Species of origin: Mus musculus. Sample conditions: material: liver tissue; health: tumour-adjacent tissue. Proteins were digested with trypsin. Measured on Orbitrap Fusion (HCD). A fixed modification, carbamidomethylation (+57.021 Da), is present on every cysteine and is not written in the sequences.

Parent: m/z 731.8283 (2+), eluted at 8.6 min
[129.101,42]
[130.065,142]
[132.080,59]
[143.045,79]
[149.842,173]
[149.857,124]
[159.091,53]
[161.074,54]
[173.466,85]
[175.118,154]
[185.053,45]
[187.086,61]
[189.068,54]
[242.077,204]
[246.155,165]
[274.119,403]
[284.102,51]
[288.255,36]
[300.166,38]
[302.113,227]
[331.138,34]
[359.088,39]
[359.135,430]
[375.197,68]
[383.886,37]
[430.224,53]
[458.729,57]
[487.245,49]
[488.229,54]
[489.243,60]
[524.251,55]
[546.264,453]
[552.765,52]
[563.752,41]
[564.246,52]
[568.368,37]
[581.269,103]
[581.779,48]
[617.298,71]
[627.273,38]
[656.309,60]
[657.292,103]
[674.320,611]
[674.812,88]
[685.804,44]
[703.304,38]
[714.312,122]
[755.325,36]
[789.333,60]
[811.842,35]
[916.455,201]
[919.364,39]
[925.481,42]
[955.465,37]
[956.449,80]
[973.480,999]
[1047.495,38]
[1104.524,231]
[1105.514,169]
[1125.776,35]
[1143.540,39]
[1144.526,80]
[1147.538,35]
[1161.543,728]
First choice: DWGMGK(gg)QGNEAR (99%)
Mods: a diglycine remnant of ubiquitin on K6; Theoretical neutral mass: 1461.6419 Da; Matched intensity: 72%; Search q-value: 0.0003; Neutral mass: 1461.642 Da; Order not fixed by the main ion series: D1-W2
Peak assignments:
[129.101,42] [unknown]
[130.065,142] [unknown]
[132.080,59] [unknown]
[143.045,79] [unknown]
[149.842,173] [unknown]
[149.857,124] [unknown]
[159.091,53] [Imm-W]
[161.074,54] [GM-CO internal]
[173.466,85] [unknown]
[175.118,154] [y1]
[185.053,45] [unknown]
[187.086,61] [unknown]
[189.068,54] [GM internal]
[242.077,204] [unknown]
[246.155,165] [y2]
[274.119,403] [a2]
[284.102,51] [b2-H2O]
[288.255,36] [unknown]
[300.166,38] [GK(gg) internal]
[302.113,227] [b2]
[331.138,34] [a3]
[359.088,39] [unknown]
[359.135,430] [b3]
[375.197,68] [y3]
[383.886,37] [unknown]
[430.224,53] [unknown]
[458.729,57] [y7^2+]
[487.245,49] [y8^2+]
[488.229,54] [GMGK(gg) internal]
[489.243,60] [y4]
[524.251,55] [unknown]
[546.264,453] [y5]
[552.765,52] [y9^2+]
[563.752,41] [unknown]
[564.246,52] [unknown]
[568.368,37] [unknown]
[581.269,103] [y10^2+]
[581.779,48] [unknown]
[617.298,71] [unknown]
[627.273,38] [unknown]
[656.309,60] [y6-H2O]
[657.292,103] [y6-NH3]
[674.320,611] [y6]
[674.812,88] [unknown]
[685.804,44] [unknown]
[703.304,38] [unknown]
[714.312,122] [unknown]
[755.325,36] [unknown]
[789.333,60] [b6]
[811.842,35] [unknown]
[916.455,201] [y7]
[919.364,39] [unknown]
[925.481,42] [unknown]
[955.465,37] [y8-H2O]
[956.449,80] [y8-NH3]
[973.480,999] [y8]
[1047.495,38] [unknown]
[1104.524,231] [y9]
[1105.514,169] [unknown]
[1125.776,35] [unknown]
[1143.540,39] [y10-H2O]
[1144.526,80] [y10-NH3]
[1147.538,35] [unknown]
[1161.543,728] [y10]